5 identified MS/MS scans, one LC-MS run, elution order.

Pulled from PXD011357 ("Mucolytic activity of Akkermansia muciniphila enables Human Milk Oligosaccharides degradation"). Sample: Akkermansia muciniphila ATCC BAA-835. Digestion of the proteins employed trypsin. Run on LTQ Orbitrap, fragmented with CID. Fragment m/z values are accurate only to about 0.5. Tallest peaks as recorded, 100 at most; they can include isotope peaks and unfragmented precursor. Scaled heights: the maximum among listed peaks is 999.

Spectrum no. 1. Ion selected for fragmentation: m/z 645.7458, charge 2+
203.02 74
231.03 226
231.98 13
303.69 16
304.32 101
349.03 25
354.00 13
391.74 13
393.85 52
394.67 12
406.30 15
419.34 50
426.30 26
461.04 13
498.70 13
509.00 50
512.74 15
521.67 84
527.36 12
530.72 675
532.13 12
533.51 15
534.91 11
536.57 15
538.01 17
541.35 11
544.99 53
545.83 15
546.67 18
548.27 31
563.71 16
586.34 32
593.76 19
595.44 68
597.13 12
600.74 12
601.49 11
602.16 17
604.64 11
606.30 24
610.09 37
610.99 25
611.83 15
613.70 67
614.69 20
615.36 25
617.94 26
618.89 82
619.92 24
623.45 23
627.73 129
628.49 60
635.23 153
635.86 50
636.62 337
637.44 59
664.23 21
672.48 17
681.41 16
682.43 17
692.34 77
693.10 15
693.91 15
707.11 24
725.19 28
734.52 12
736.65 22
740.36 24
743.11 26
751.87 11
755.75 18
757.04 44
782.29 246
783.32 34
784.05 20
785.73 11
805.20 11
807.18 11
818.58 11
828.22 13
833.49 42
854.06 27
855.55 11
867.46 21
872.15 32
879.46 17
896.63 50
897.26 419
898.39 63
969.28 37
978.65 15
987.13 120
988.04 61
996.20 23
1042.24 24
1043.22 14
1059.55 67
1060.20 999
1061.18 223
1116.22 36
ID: TEYDM[Oxidation]SEDER
Estimated confidence: confident, 99%
Peak identities: y8+ (1060.20); y8++ (530.72); y7+ (897.26); precursor-H2O++ (636.62); y6+ (782.29); b2+ (231.03); y8+ iso1 (1061.18); y5+ (635.23); b8+ (987.13); y2+ (304.32); y8-H2O++ (521.67); a2+ (203.02); y7+ iso1 (898.39); b8+ iso1 (988.04); b4+ (509.00); b8-H2O+ (969.28); b9+ (1116.22); y6+ iso1 (783.32); b7+ (872.15); y4+ (548.27); b6-H2O+ (725.19); b6+ (743.11); y8-H2O+ (1042.24); y8-H2O+ iso1 (1043.22)

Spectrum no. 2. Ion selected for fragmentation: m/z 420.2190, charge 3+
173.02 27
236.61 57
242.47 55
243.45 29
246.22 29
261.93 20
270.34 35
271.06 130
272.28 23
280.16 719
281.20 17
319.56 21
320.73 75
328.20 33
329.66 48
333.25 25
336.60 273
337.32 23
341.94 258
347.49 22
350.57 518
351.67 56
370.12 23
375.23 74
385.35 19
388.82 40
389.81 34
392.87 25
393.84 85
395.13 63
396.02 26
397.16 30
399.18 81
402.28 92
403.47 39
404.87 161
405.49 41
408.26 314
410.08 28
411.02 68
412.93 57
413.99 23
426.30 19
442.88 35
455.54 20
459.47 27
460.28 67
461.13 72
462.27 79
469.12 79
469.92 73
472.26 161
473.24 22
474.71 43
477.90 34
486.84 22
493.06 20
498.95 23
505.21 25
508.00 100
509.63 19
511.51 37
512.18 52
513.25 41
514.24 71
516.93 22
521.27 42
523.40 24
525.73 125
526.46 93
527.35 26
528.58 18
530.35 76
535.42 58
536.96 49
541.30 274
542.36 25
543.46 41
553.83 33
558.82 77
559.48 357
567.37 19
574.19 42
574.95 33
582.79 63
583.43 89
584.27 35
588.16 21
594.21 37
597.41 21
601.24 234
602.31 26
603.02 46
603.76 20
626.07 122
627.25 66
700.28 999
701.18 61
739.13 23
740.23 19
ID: GNDKGEVPSTVR
Estimated confidence: confident, 99%
Peak identities: b7+ (700.28); y5++ (280.16); b7++ (350.57); y5+ (559.48); y5-H2O+ (541.30); b6+ (601.24); b5+ (472.26); b8++ (399.18); y4+ (462.27); y3+ (375.23); b7+ iso1 (701.18); b6+ iso1 (602.31); y5-H2O+ iso1 (542.36); b5+ iso1 (473.24)

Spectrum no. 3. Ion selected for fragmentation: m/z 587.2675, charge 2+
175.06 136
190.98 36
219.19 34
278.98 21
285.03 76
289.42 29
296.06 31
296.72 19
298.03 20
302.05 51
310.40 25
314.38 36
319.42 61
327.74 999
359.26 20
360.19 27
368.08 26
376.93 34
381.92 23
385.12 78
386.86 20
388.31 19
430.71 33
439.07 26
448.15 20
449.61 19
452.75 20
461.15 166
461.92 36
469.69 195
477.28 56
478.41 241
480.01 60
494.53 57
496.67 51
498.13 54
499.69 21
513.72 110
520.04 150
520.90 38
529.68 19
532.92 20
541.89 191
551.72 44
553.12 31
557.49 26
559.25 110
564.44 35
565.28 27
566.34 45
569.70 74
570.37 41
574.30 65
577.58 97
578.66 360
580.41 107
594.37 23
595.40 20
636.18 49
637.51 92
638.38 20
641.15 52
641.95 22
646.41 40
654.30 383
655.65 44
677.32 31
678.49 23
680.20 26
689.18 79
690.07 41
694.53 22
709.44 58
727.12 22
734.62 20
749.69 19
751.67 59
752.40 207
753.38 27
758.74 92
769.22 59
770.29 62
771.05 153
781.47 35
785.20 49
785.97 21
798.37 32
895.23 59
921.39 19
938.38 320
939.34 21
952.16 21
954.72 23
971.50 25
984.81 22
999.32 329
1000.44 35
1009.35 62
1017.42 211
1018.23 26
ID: FAWDC[Carbamidomethyl]YRR
Estimated confidence: confident, 99%
Peak identities: y4++ (327.74); y4+ (654.30); precursor-H2O++ (578.66); b7+ (999.32); y6-NH3+ (938.38); y6++ (478.41); y5-NH3+ (752.40); b4+ (520.04); y1+ (175.06); y7++ (513.72); y7-NH3+ (1009.35); y5+ (769.22); b4+ iso1 (520.90); a2+ (190.98); b7+ iso1 (1000.44); b2+ (219.19); y5-NH3+ iso1 (753.38); b5+ (680.20); y6-NH3+ iso1 (939.34)

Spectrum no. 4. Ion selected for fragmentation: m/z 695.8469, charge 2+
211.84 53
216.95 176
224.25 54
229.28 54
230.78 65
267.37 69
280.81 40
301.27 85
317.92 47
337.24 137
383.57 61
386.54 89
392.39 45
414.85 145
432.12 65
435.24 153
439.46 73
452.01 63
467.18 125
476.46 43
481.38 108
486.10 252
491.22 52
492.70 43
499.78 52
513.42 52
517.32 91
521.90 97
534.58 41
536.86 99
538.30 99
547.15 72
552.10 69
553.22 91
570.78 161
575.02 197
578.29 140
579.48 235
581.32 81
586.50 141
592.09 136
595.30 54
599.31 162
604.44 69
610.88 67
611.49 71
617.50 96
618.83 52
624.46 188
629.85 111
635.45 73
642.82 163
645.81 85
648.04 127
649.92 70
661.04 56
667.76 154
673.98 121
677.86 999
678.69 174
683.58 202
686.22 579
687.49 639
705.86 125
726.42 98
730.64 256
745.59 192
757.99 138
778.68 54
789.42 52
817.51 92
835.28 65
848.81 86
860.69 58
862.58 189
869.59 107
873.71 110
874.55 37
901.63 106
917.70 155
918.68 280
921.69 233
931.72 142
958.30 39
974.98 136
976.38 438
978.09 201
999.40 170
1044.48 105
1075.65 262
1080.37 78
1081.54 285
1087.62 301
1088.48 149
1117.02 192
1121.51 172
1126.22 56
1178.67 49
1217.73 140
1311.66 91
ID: LAMVC[Carbamidomethyl]ADLNVER
Estimated confidence: probable, 95%
Peak identities: y8+ (976.38); b10+ (1087.62); y9+ (1075.65); y6+ (745.59); b10+ iso1 (1088.48); y9++ (538.30); y4+ (517.32)

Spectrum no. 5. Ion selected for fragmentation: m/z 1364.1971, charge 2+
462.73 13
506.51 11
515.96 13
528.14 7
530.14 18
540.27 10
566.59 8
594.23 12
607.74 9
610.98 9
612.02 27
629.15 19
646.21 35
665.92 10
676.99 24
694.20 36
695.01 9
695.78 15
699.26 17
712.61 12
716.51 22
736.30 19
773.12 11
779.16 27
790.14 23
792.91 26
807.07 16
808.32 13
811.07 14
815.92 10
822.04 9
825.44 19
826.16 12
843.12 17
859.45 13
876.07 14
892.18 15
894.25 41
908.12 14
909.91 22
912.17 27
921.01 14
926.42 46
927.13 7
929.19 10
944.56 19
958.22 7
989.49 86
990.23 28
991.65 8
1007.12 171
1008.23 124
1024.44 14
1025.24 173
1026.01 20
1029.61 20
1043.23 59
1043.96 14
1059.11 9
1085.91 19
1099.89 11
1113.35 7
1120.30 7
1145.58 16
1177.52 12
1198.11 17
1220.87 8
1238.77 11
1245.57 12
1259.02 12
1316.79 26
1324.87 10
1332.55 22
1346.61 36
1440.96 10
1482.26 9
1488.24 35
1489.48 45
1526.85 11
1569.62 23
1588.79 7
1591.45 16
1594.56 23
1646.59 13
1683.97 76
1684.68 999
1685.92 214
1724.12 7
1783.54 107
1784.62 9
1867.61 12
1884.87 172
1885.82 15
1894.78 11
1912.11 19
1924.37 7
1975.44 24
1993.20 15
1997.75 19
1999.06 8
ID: NNEASITLTVPVNESEDVVALLEDR
Estimated confidence: probable, 90%
Peak identities: y15+ (1684.68); b10-H2O+ (1025.24); y17+ (1884.87); y16+ (1783.54); b10+ (1043.23); b9-H2O+ (926.42); y18-H2O++ (990.23); b6-NH3+ (612.02); y17+ iso1 (1885.82); y16+ iso1 (1784.62)